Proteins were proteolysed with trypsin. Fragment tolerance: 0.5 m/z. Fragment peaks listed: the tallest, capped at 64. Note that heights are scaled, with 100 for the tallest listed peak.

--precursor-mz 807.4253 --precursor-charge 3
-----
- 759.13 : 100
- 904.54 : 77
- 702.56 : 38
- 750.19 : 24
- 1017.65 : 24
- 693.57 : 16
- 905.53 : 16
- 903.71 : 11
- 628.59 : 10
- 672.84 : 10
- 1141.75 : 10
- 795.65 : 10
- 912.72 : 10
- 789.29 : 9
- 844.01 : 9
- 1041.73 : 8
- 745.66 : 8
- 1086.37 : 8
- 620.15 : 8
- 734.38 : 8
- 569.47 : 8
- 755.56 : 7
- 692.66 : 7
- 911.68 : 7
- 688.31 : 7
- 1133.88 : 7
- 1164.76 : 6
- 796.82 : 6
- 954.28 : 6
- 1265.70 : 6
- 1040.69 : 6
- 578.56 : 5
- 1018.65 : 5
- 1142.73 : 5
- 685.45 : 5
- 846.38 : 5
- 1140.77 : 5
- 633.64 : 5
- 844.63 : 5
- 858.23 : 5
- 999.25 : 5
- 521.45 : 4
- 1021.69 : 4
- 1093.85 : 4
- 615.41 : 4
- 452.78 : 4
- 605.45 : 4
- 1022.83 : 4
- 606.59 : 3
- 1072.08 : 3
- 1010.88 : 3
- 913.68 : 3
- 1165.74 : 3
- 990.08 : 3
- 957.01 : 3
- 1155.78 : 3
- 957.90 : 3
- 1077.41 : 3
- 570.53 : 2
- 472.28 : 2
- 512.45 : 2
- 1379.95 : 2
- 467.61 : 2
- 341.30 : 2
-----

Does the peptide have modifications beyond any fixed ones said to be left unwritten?
Yes, namely a heavy SILAC label on K1 and a heavy SILAC label on K20.

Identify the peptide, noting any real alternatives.
K[Label:13C(6)15N(2)]IAFHEPPINTFLPDSTYWK[Label:13C(6)15N(2)]
Chance of being right: 99%

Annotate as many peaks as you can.
341.30: y_2, 521.45: b_9++, 569.47: b_10-H2O++, 578.56: b_10++, 620.15: b_11-H2O++, 633.64: y_10++, 693.57: b_12-H2O++, 702.56: b_12++, 734.38: b_6, 750.19: b_13-H2O++, 759.13: b_13++, 795.65: y_13++, 844.01: y_14++, 904.54: y_7, 905.53: y_7 M+1, 911.68: b_8-NH3, 1017.65: y_8, 1018.65: y_8 M+1, 1040.69: b_18++, 1041.73: b_9, 1086.37: y_18++, 1155.78: b_10, 1164.76: y_9, 1165.74: y_9 M+1, 1265.70: y_10

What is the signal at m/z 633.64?
mz=633.64; ion=y_10++; description=the last 10 residues (TFLPDSTYWK), charge 2+

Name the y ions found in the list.
y2, y7, y8, y9, y10, y13, y14 and y18.

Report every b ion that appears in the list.
b6, b9, b10, b12, b13 and b18.

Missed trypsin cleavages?
No, none.